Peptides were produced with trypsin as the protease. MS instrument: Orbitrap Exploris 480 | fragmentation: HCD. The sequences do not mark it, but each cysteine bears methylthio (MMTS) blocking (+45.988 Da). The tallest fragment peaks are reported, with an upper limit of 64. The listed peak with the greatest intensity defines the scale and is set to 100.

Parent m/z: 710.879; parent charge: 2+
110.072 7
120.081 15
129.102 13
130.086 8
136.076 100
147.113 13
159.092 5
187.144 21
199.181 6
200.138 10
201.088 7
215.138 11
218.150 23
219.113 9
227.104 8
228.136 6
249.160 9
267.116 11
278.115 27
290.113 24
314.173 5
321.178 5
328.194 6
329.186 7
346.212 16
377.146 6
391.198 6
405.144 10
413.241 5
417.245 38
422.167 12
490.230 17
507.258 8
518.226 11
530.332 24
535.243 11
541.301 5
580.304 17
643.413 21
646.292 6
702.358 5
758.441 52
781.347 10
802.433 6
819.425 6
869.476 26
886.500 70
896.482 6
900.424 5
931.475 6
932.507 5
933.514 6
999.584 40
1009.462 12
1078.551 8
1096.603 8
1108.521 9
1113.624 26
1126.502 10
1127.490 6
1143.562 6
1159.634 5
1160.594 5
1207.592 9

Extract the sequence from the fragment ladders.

At charge 2+, a precursor m/z of 710.879 gives a neutral mass of 1419.743 Da.

Series: y; read from: C-terminus; start: water plus a proton (19.018):
y1 147.113: +128.095 = K
y2 218.150: +71.037 = A
y3 346.212: +128.062 = Q
y4 417.245: +71.033 = A
y5 530.332: +113.087 = L/I
y6 643.413: +113.081 = L/I
y7 758.441: +115.028 = D
y8 886.500: +128.059 = Q
y9 999.584: +113.084 = L/I
y10 1113.624: +114.040 = N
Mass difference, last y ion to MH+: 307.13 = a stretch of undetermined residues

The steps fix [gap 307.13]NLQDLLAQAK, where a mass stands for residues that they leave open. L is written for L/I.

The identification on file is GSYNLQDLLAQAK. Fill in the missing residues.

GSY weighs 307.117, for the gap of 307.13.
Its calculated mass is 1419.736 Da, and the precursor gives 1419.743.

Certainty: 99%
Assignments: [(147.113, "y1"), (218.150, "y2"), (346.212, "y3"), (417.245, "y4"), (530.332, "y5"), (643.413, "y6"), (758.441, "y7"), (886.500, "y8"), (999.584, "y9"), (1113.624, "y10"), (422.167, "b4"), (129.102, "y1-H2O"), (130.086, "y1-NH3"), (200.138, "y2-H2O"), (329.186, "y3-NH3"), (869.476, "y8-NH3"), (1096.603, "y10-NH3"), (290.113, "b3-H2O"), (405.144, "b4-NH3"), (518.226, "b5-NH3"), (702.358, "prec-NH3^2+"), (228.136, "internal-NL"), (278.115, "internal-YN"), (391.198, "internal-YNL"), (413.241, "internal-DLLA"), (136.076, "immonium Y")]